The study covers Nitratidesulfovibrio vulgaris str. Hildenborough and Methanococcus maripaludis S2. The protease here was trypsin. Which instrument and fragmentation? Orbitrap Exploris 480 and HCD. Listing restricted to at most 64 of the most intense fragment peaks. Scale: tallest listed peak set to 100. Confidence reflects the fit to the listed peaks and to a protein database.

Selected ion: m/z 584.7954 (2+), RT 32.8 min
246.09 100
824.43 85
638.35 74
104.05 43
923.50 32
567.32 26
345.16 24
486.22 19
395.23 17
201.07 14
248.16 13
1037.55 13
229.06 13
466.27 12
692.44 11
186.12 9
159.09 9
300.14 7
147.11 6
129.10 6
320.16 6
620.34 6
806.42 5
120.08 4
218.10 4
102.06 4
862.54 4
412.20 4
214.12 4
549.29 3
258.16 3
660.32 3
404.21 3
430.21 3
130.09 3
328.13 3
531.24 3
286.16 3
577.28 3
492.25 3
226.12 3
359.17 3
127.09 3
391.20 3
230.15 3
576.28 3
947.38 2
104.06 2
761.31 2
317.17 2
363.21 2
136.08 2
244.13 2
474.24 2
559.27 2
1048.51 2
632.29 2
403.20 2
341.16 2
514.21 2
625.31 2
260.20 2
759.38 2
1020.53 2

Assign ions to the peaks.
imm. M: 104.05
imm. F: 120.08
y1-H2O: 129.10
y1-NH3: 130.09
y1: 147.11
imm. W: 159.09
internal NV-CO: 186.12
internal NV: 214.12
a2: 218.10
internal ATA-H2O: 226.12
b2-NH3: 229.06
y2-H2O: 230.15
internal ATA: 244.13
b2: 246.09
y2: 248.16
internal VW-CO: 258.16
internal VW: 286.16
a3: 317.17
internal TAF: 320.16
b3-NH3: 328.13
internal WAT-H2O: 341.16
b3: 345.16
internal WAT: 359.17
internal ATAF: 391.20
y3: 395.23
y7-NH3(2+): 404.21
internal WATA: 430.21
y4: 466.27
b4-NH3: 514.21
b4: 531.24
y5: 567.32
parent-NH3(2+): 576.28
y6-H2O: 620.34
y6: 638.35
y7-H2O: 806.42
y7: 824.43
y8: 923.50
y9: 1037.55

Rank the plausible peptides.
MNVWATAFTK
Match confidence: 99%

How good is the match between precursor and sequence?
m/z (calc) = 584.7946; error = +1.4 ppm.